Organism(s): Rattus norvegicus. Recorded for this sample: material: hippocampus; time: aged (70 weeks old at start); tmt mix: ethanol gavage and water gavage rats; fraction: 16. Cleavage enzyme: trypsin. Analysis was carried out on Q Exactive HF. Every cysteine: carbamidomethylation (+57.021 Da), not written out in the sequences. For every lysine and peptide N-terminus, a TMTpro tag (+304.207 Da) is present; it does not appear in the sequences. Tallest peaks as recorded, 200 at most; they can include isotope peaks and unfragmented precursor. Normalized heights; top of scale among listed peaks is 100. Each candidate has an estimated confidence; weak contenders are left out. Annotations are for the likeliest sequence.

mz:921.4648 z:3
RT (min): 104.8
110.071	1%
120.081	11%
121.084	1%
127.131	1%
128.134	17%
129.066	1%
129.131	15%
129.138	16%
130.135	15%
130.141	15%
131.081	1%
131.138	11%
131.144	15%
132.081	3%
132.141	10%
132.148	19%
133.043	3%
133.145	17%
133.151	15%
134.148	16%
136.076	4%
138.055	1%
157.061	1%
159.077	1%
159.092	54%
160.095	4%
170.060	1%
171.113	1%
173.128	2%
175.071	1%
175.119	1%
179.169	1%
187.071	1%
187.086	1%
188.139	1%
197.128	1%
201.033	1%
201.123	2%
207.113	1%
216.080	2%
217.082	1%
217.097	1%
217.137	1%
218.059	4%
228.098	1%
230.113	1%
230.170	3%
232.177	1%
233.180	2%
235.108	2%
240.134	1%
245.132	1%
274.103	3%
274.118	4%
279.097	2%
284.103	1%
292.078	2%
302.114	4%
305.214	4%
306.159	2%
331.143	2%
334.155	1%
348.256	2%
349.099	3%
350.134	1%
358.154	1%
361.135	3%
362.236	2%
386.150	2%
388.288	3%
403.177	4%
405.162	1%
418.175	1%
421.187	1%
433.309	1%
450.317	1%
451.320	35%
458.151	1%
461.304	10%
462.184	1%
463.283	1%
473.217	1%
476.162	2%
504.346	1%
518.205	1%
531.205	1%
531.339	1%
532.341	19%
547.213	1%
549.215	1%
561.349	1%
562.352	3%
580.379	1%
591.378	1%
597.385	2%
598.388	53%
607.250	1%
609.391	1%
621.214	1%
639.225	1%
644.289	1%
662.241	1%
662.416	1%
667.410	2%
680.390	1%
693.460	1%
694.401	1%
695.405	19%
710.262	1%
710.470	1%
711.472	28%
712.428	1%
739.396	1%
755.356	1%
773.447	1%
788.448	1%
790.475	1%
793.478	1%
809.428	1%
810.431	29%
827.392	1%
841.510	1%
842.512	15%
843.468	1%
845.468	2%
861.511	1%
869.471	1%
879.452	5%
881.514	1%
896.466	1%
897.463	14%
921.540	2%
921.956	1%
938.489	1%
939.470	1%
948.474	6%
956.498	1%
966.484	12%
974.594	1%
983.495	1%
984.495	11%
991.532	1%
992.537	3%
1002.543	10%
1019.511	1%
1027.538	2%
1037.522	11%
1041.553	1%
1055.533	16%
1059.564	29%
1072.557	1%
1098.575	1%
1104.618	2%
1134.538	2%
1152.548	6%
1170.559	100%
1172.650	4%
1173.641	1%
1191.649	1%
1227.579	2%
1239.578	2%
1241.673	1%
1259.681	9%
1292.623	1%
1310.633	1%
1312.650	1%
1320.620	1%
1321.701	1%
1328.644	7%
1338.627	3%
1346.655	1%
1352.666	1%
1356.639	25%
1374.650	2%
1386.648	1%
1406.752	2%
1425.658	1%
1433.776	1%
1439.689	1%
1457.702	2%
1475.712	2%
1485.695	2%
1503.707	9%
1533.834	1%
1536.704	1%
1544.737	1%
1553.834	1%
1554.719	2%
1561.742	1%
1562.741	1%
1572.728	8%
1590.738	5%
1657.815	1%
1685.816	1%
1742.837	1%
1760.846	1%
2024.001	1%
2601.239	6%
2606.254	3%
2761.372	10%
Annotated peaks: F immonium 120.081, F immonium isotope 121.084, reporter ion 127.131, reporter ion 128.134, reporter ion 129.131, reporter ion 129.138, reporter ion 130.135, reporter ion 130.141, internal-SA-CO 131.081, reporter ion 131.138, reporter ion 131.144, reporter ion 132.141, reporter ion 132.148, C(cam) immonium 133.043, reporter ion 133.145, reporter ion 133.151, reporter ion 134.148, Y immonium 136.076, internal-SS-H2O 157.061, internal-SA 159.077, W immonium 159.092, W immonium isotope 160.095, internal-VA 171.113, internal-SL-CO 173.128, internal-SS 175.071, internal-AD 187.071, internal-SL 201.123, internal-AY-CO 207.113, internal-ML-CO 217.137, internal-GC 218.059, internal-AY 235.108, internal-ML 245.132, internal-SAD 274.103, internal-DW-CO 274.118, internal-YD 279.097, internal-CM 292.078, internal-DW 302.114, cleaved tag 305.214, internal-WF-CO 306.159, internal-LGC 331.143, internal-WF 334.155, internal-GCM 349.099, internal-AYD 350.134, internal-DSSA 361.135, b1 362.236, internal-WFS-H2O 403.177, internal-CML 405.162, internal-SLGC 418.175, internal-WFS 421.187, a2 433.309, y1 451.320, b2 461.304, internal-LGCM 462.184, a3 504.346, b3 532.341, y2-H2O 580.379, y2 598.388, a4 667.410, y3-H2O 693.460, b4 695.405, y3 711.472, b5 810.431, y4 842.512, a6 869.471, b6-H2O 879.452, b6 897.463, a7 956.498, b7-H2O 966.484, b7 984.495, y5 1002.543, a8 1027.538, b8-H2O 1037.522, b8 1055.533, y6 1059.564, b9-H2O 1152.548, b9 1170.559, y7 1172.650, y8-H2O 1241.673, y8 1259.681, a10 1328.644, b10-H2O 1338.627, b10 1356.639, y9 1406.752, a11 1475.712, b11-H2O 1485.695, b11 1503.707, a12 1562.741, b12-H2O 1572.728, b12 1590.738, b13-H2O 1685.816, b14-H2O 1742.837, b14 1760.846
Candidate sequences: {"GVAYDSSADWFSLGCMLFK": "almost certain, 99%"}
PTMs: only the fixed ones; Intensity explained: 86%; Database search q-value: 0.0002; Protein match: Beta-adrenergic receptor kinase 1 (Grk2, P26817); Taxon: Rattus norvegicus; Observed mass: 2761.373 Da; Stretches of unproven order: none